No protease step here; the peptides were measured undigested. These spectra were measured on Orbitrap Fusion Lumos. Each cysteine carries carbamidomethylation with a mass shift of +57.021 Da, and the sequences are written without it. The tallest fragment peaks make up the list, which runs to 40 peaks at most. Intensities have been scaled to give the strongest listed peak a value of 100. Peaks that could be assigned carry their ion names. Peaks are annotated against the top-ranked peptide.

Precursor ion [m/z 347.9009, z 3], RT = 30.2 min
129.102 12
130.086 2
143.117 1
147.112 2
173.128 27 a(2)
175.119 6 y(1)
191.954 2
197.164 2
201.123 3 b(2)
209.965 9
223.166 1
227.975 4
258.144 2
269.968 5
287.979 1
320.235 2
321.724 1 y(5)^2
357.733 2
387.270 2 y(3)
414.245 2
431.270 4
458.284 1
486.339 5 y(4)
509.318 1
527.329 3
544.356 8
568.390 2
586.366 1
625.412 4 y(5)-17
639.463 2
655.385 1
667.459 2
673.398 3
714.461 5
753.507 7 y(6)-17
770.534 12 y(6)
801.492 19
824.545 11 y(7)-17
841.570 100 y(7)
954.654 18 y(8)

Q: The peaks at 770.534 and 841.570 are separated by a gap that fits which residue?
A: The gap comes to 71.036. The residue that fits is alanine (A), residue mass 71.037.

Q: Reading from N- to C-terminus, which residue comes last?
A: Residue: arginine (R).

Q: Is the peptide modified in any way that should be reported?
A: No, there is none to report.

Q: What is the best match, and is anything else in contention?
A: SLAKRVLVR (secure, 99%)

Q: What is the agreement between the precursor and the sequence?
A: Compared with the calculated m/z (347.9012), the error amounts to -0.9 ppm.

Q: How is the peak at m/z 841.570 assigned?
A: m/z 841.570 is labelled y(7), which refers to the last 7 residues (AKRVLVR), charge 1+.

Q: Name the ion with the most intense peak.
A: The ion y(7) gives the peak at m/z 841.570; it corresponds to the last 7 residues (AKRVLVR), charge 1+.

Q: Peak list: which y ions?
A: y1, y3, y4, y5, y6, y7 and y8.